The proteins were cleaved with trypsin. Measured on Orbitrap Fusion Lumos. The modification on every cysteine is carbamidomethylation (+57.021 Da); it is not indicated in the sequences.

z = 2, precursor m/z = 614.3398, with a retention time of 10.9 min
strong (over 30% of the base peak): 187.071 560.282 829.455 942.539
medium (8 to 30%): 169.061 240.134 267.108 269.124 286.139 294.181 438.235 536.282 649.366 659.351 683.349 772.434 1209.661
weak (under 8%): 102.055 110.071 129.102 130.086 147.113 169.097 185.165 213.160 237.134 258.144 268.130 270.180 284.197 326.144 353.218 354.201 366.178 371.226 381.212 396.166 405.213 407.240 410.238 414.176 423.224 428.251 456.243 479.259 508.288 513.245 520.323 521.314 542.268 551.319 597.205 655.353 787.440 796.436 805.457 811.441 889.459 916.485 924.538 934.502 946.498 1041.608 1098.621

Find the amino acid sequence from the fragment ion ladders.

The neutral mass of the precursor (m/z 614.3398, 2+) is 1226.665 Da.

y ladder, read from the C-terminal end, beginning with water plus a proton (19.018):
y1 147.113: +128.095 = K
y2 294.181: +147.068 = F
y3 423.224: +129.043 = E
y4 560.282: +137.058 = H
y5 659.351: +99.069 = V
y6 772.434: +113.083 = L/I
y7 829.455: +57.021 = G
y8 942.539: +113.084 = L/I
y9 1041.608: +99.069 = V
y10 1098.621: +57.013 = G
Difference between MH+ and the last y ion: 129.05 = E

Reading the b ions from the N-terminus, with a proton (1.007) as the start:
b 187.071: +186.064 = a gap that could be W, or A + D, or E + G
b 286.139: +99.068 = V
b 456.243: +170.104 = a gap that could be A + V, or G + L/I
b 805.457: +349.214 = unidentified residues
b 934.502: +129.045 = E
Spacing between the final b ion and MH+ minus water: 275.16 = a gap that could be F + K

Sequence matched: EGVLGLVHEFK (theoretical mass 1226.666 Da). Note that the steps do not separate L from I.

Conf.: near certain, 99%
Peak annotations: 147.113 (y1), 294.181 (y2), 423.224 (y3), 560.282 (y4), 659.351 (y5), 772.434 (y6), 829.455 (y7), 942.539 (y8), 1041.608 (y9), 1098.621 (y10), 187.071 (b2), 286.139 (b3), 456.243 (b5), 805.457 (b8), 934.502 (b9), 129.102 (y1-H2O), 130.086 (y1-NH3), 405.213 (y3-H2O), 542.268 (y4-H2O), 811.441 (y7-H2O), 169.061 (b2-H2O), 268.130 (b3-H2O), 381.212 (b4-H2O), 438.235 (b5-H2O), 551.319 (b6-H2O), 787.440 (b8-H2O), 916.485 (b9-H2O), 102.055 (a1), 258.144 (a3), 428.251 (a5), 185.165 (int(VL-CO)), 213.160 (int(VL)), 237.134 (int(VH)), 267.108 (int(HE)), 270.180 (int(GVL)), 284.197 (int(LGL)), 366.178 (int(VHE)), 396.166 (int(HEF-H2O)), 407.240 (int(GLVH)), 414.176 (int(HEF)), 479.259 (int(LVHE)), 513.245 (int(VHEF)), 110.071 (imm(H))